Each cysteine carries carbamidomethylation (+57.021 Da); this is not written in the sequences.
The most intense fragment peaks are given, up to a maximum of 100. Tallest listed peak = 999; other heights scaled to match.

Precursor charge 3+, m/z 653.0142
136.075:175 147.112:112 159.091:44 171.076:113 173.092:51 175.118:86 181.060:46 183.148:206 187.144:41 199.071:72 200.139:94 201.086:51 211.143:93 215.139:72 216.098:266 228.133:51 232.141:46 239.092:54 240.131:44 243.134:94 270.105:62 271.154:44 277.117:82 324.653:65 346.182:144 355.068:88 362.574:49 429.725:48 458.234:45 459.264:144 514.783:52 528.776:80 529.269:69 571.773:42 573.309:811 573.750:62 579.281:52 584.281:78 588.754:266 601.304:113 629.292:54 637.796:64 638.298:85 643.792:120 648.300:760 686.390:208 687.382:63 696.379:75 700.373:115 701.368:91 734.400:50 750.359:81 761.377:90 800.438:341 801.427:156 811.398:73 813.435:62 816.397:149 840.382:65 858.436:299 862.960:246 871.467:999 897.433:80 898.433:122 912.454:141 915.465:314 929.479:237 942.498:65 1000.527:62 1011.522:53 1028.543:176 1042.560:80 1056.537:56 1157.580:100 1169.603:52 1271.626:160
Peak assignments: 173.092 = internal AE-28; 175.118 = y1; 199.071 = b2-17; 200.139 = internal NI-28; 201.086 = internal AE; 215.139 = internal LE-28; 216.098 = b2; 228.133 = internal NI; 232.141 = y2; 243.134 = internal LE; 346.182 = y3; 458.234 = b8^2; 459.264 = y4; 514.783 = b9^2; 573.309 = y5; 601.304 = internal PFRAE; 686.390 = y6; 700.373 = internal PFRAEV; 800.438 = y7; 816.397 = b7; 862.960 = y15-17^2; 871.467 = y15^2; 898.433 = b8-17; 912.454 = y8-17; 915.465 = b8; 929.479 = y8; 1011.522 = b9-17; 1028.543 = b9; 1042.560 = y9; 1157.580 = b10; 1271.626 = b11
Suggested sequence: TNPFRAEVLENINLNGR
Confidence: 0.99
Other possibilities: nothing close
Formula: C84H137N27O27
Calculated monoisotopic mass: 1956.0177 Da
Mass error: +1.6 ppm
Intensity explained: 55%
Protein: Sulfite reductase (Flavoprotein alpha-subunit) (BATR1942_14675, A0ABM5M1E1)
Location: 235-251
Apparently also in the isolation window: TDKYIEFEAPLPGDMTK, 3+, precursor 652.32. Ions: 147.112 = y1; 648.300 = y6; 750.359 = b6; 858.436 = y8; 897.433 = b7

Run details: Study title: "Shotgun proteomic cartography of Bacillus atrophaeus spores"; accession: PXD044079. Sample species: Bacillus atrophaeus ATCC 9372. Experimental condition: strain: ATCC 9372; material: spores; extract: SDS-PAGE single band, trypsin digest. For digestion, trypsin was used. Spectra were acquired on Q Exactive HF.